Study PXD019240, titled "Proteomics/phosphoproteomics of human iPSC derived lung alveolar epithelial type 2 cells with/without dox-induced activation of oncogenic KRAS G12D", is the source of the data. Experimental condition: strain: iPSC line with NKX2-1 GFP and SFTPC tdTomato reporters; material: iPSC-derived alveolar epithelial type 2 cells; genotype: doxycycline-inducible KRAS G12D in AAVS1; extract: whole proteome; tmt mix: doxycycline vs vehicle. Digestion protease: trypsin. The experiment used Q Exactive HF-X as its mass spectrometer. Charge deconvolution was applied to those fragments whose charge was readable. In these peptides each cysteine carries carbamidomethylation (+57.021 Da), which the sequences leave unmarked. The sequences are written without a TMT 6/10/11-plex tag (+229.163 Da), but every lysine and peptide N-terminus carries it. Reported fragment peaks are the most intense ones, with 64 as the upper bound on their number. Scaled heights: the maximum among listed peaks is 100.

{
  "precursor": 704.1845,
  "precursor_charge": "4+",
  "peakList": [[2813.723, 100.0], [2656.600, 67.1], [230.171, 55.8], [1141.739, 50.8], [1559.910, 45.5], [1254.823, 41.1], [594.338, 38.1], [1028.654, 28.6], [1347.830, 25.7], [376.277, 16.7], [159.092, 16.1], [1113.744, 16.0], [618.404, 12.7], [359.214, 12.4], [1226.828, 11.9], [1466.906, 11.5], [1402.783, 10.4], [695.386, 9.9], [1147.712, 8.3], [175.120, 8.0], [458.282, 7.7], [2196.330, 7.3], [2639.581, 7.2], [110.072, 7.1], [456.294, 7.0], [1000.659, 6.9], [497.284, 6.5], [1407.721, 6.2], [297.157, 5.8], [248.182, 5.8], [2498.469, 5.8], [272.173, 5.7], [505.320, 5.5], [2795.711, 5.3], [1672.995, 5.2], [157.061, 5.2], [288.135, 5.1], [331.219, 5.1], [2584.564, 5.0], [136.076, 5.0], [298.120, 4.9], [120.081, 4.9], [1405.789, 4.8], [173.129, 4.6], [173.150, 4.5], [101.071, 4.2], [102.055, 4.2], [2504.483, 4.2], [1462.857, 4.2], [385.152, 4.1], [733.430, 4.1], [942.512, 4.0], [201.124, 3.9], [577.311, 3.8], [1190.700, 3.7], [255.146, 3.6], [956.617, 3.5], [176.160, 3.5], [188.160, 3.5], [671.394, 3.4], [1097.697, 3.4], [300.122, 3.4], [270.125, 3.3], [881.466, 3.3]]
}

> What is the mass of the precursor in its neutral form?
2812.709 Da, from (m/z − 1.00728) × 4.

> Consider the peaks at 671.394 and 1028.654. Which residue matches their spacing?
Gap 357.260: lysine (K) with a TMT 6/10/11-plex tag, residue mass 357.258.

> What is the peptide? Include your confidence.
EVVNKLIPDSIGKDIEK, probability 0.99

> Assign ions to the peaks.
y(1) = 376.28, y(2) = 505.32, y(3) = 618.40, y(4) = 733.43, y(6) = 1147.71, y(8) = 1347.83, y(9) = 1462.86, y(10) = 1559.91, y(11) = 1673.00, b(1) = 359.21, b(2) = 458.28, b(4) = 671.39, b(5) = 1028.65, b(6) = 1141.74, b(7) = 1254.82, b(9) = 1466.91, b(14) = 2196.33, a(1) = 331.22, a(5) = 1000.66, a(6) = 1113.74, a(7) = 1226.83, p = 2813.72, int(PDS) = 300.12, E immonium = 102.06, cleaved tag = 230.17

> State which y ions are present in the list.
y1, y2, y3, y4, y6, y8, y9, y10 and y11.

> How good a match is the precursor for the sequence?
Calculated m/z 704.1844 implies an error of +0.1 ppm.

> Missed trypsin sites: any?
2 skipped, after K5 and K13.

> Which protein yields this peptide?
Small ribosomal subunit protein eS1 (RPS3A, P61247), residues 183 to 199.